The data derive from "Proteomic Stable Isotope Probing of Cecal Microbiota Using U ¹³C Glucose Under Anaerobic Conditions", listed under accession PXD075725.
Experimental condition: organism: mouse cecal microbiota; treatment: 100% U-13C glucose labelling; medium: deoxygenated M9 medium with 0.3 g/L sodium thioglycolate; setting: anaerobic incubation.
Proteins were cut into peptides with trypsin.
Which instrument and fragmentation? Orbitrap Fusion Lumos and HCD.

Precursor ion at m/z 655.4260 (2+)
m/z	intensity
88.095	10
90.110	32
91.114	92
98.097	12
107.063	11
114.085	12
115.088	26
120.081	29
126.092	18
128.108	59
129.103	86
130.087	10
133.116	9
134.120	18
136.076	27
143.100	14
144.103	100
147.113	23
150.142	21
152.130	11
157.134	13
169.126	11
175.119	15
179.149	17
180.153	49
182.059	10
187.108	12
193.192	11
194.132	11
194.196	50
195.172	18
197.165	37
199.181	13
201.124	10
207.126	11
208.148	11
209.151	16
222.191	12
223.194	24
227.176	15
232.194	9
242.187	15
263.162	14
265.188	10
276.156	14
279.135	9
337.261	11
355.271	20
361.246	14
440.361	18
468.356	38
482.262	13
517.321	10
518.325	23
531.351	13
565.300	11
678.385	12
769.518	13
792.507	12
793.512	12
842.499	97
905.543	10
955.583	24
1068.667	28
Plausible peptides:
#1 KILLPVDAVTIK | 0.99
Modified residues: none
Elemental formula: C62H112N14O16
Error: -0.5 ppm
Share of listed intensity explained: 29%
Backbone bonds with an ion: 6 of 11
Neutral mass: 1308.837 Da
Fragment ions:
- 842.499: y(8)
- 129.103: y(1)-H2O
- 468.356: b(4)
- 1068.667: y(10)
- 955.583: y(9)
- 147.113: y(1)
- 355.271: b(3)
- 440.361: a(4)
- 242.187: b(2)
- 361.246: y(3)
- 531.351: y(5)
- 482.262: internal-PVDAV
- 337.261: b(3)-H2O
- 130.087: y(1)-NH3
- 517.321: b(10)-NH3^2+